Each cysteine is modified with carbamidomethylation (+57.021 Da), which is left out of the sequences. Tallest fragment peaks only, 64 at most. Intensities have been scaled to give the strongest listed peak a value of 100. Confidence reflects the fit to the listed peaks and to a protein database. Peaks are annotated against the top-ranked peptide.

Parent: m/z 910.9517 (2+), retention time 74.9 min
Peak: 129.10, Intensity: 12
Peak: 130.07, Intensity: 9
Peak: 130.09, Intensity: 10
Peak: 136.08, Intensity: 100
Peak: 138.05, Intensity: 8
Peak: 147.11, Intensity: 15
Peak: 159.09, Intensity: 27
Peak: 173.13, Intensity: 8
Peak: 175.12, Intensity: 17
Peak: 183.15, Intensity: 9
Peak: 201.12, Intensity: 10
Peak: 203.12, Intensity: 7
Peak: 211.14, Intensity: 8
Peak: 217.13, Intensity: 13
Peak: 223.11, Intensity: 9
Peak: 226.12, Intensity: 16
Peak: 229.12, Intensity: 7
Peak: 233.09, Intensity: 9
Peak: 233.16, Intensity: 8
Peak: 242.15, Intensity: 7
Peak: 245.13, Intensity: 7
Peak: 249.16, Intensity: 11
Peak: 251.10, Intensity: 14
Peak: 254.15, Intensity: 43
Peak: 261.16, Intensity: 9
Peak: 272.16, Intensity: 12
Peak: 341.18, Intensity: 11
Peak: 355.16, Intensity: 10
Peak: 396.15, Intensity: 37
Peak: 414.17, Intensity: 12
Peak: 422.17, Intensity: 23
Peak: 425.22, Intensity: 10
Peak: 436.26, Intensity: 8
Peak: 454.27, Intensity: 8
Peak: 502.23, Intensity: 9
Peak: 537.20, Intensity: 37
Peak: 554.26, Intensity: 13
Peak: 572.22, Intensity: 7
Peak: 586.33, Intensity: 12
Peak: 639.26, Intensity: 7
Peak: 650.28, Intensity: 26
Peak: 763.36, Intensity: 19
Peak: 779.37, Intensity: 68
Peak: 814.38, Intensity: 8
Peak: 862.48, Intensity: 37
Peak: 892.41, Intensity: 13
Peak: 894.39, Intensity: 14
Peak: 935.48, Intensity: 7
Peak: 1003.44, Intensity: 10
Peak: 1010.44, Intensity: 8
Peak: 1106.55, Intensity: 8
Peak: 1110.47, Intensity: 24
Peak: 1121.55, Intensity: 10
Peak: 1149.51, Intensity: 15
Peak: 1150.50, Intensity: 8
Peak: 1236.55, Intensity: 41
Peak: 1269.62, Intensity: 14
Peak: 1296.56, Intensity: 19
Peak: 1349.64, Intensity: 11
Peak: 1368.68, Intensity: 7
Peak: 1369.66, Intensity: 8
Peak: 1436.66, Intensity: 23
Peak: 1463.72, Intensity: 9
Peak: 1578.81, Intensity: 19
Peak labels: 129.10 -> y1-H2O, 130.09 -> y1-NH3, 147.11 -> y1, 254.15 -> b3-H2O, 272.16 -> b3, 422.17 -> y3, 454.27 -> b5-H2O, 502.23 -> y8-NH3(2+), 537.20 -> y4, 650.28 -> y5, 763.36 -> y6, 892.41 -> y7, 1003.44 -> y8-NH3, 1149.51 -> y9, 1236.55 -> y10, 1349.64 -> y11, 1436.66 -> y12
Sequence: GTLLSLSEQELLDCDK [almost certain, 99%]
PTMs: only the fixed ones
Elemental formula: C76H129N19O30S
Monoisotopic mass: 1819.8873 Da
Error: +0.8 ppm
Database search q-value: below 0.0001
Stretches of unproven order: G1-L3, E8-Q9, C14-D15
Probably mixed in: YSYLWTDDPQEFMK (2+), giving 251.10 -> b2, 414.17 -> b3, 425.22 -> y3, 554.26 -> y4, 779.37 -> y6, 1296.56 -> y10

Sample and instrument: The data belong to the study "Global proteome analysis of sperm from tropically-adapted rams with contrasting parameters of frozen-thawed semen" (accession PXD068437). Species of origin: Ovis aries. The sample: strain: hair sheep. The sample was digested using trypsin. Note that the instrument was Q Exactive Plus.